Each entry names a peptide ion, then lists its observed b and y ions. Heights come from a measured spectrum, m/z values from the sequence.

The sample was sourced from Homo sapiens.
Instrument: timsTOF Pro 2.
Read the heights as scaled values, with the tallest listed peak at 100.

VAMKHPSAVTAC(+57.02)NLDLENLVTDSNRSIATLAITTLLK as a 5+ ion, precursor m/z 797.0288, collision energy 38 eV
```
	461.252  62 b9++
	474.329  51 y4
	511.776  52 b10++
	547.295  54 b11++
	567.307  31 b5
	575.376  40 y5
	627.310  78 b12++
	684.332  69 b13++
	688.460  54 y6
	740.874  77 b14++
	751.392  24 b7
	759.497  61 y7
	798.387  51 b15++
	801.483  38 y15++
	822.429  16 b8
	854.929  38 b16++
	858.996  40 y16++
	872.582  39 y8
	909.520  57 y17++
	919.450  43 b17++
	921.497  36 b9
	959.054  50 y18++
	973.629  39 y9
	976.472  55 b18++
	1015.596  10 y19++
	1022.545  24 b10
	1033.014  47 b19++
	1044.666  42 y10
	1072.618  100 y20++
	1082.548  27 b20++
	1093.582  34 b11
	1137.139  61 y21++
	1291.123  25 b24++
	1307.737  39 y24++
	1480.740  12 b14
```

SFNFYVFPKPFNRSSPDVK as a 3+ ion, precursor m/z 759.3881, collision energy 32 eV
```
	246.181  66 y2
	349.151  34 b3
	458.261  44 y4
	496.219  30 b4
	525.272  3 y9++
	573.799  34 y10++
	637.846  23 y11++
	659.282  18 b5
	686.373  100 y12++
	687.848  35 b11++
	758.351  20 b6
	759.907  47 y13++
	809.441  82 y14++
	890.973  38 y15++
	909.952  17 b15++
	964.507  27 y16++
	1015.992  31 b17++
	1021.528  25 y17++
	1049.537  12 y9
	1065.526  38 b18++
	1146.590  19 y10
```

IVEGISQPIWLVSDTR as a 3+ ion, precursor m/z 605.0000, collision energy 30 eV
```
	213.160  33 b2
	342.202  18 b3
	399.224  20 b4
	651.346  24 y11++
	707.888  22 y12++
	727.398  18 b7
	736.399  96 y13++
	800.920  100 y14++
	850.454  38 y15++
	1214.653  30 y10
	1301.685  24 y11
```

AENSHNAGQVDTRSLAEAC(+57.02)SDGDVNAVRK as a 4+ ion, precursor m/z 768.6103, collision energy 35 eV
```
	401.233  95 y7++
	402.282  6 y3
	429.743  78 y8++
	530.773  100 y10++
	539.221  28 b5
	587.362  44 y5
	653.264  23 b6
	686.431  62 y6
	724.301  46 b7
	746.346  40 y14++
	801.458  74 y7
	826.393  60 b16++
	858.479  31 y8
	890.914  84 b17++
	909.381  31 b9
	973.506  38 y9
	1008.449  26 b10
	1032.492  34 y19++
	1049.964  43 b20++
	1060.538  45 y10
	1082.027  47 y20++
	1107.477  64 b21++
	1193.502  50 b23++
```

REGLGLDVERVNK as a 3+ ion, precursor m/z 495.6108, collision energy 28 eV
```
	343.172  32 b3
	371.198  35 b7++
	372.722  52 y6++
	430.235  37 y7++
	456.257  14 b4
	485.254  39 b9++
	513.278  87 b5
	515.288  33 y9++
	516.325  24 y4
	563.304  43 b10++
	600.341  32 y11++
	612.838  41 b11++
	626.362  80 b6
	645.368  100 y5
	669.860  52 b12++
	741.389  63 b7
	744.436  92 y6
	840.457  41 b8
	859.463  55 y7
	969.500  18 b9
	972.547  23 y8
	1029.569  12 y9
	1142.653  21 y10
```

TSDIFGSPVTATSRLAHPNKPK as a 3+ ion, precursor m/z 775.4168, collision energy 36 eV
```
	244.166  24 y2
	304.114  17 b3
	372.261  18 y3
	417.198  17 b4
	486.303  6 y4
	530.822  48 y9++
	564.266  27 b5
	583.356  28 y5
	621.288  43 b6
	624.862  30 y11++
	660.381  37 y12++
	708.320  22 b7
	710.905  29 y13++
	767.399  25 b15++
	808.965  32 y15++
	852.481  28 y16++
	880.992  46 y17++
	954.526  100 y18++
	1011.068  34 y19++
	1068.582  41 y20++
	1112.098  37 y21++
```

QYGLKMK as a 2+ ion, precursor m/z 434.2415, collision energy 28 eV
```
	278.153  28 y2
	349.151  57 b3
	406.248  46 y3
	519.332  43 y4
	576.354  100 y5
	721.370  35 b6
	739.417  42 y6
```

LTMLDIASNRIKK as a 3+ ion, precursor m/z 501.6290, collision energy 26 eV
```
	215.139  28 b2
	275.208  19 y2
	346.180  19 b3
	388.292  15 y3
	408.756  22 y7++
	465.298  20 y8++
	522.812  49 y9++
	544.393  10 y4
	574.291  5 b5
	579.354  39 y10++
	644.874  54 y11++
	658.436  33 y5
	687.375  18 b6
	695.398  100 y12++
	745.468  14 y6
	816.505  47 y7
	929.589  13 y8
	1044.616  19 y9
	1115.588  9 b10
	1157.700  9 y10
```

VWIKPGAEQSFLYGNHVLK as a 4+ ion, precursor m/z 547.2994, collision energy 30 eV
```
	260.197  11 y2
	286.155  21 b2
	359.265  15 y3
	399.239  26 b3
	415.730  26 y7++
	441.248  14 b8++
	472.272  21 y8++
	496.324  18 y4
	527.334  16 b4
	545.806  37 y9++
	548.793  24 b10++
	589.322  26 y10++
	610.367  21 y5
	622.327  20 b11++
	653.351  43 y11++
	667.389  98 y6
	681.408  6 b6
	717.872  23 y12++
	752.445  8 b7
	753.391  11 y13++
	781.902  17 y14++
	830.428  24 y15++
	830.452  100 y7
	881.488  12 b8
	894.476  26 y16++
	943.536  55 y8
	951.018  14 y17++
	1009.547  8 b9
	1090.604  21 y9
	1096.579  9 b10
	1177.636  19 y10
	1243.647  11 b11
	1305.695  10 y11
```

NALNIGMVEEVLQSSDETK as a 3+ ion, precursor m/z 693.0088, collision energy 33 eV
```
	299.171  68 b3
	568.278  74 y10++
	579.262  76 y5
	583.320  90 b6
	666.294  63 y6
	682.333  100 y12++
	794.353  48 y7
	813.429  27 b8
	832.906  60 y15++
	907.437  54 y8
	942.471  69 b9
	1006.505  56 y9
	1071.514  46 b10
	1264.590  33 y11
	1283.666  43 b12
```

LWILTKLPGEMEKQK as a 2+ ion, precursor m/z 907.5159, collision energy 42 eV
```
	300.171  100 b2
	413.255  67 b3
	755.481  59 b6
	792.392  50 y6
	849.413  70 y7
	868.565  97 b7
	946.466  66 y8
	1059.550  81 y9
	1288.693  40 y11
```

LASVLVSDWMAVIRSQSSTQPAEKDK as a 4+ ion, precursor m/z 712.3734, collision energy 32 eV
```
	272.160  75 b3
	371.229  52 b4
	519.277  58 y4
	583.381  100 b6
	590.314  91 y5
	653.318  63 y12++
	687.367  85 y6
	787.910  80 y14++
	815.426  35 y7
	837.444  26 y15++
	872.963  76 y16++
	916.473  25 y8
	938.483  67 y17++
	971.520  78 b9
	1089.036  92 y19++
	1090.537  39 y10
	1102.560  25 b10
	1132.552  34 y20++
	1182.087  40 y21++
	1238.629  54 y22++
```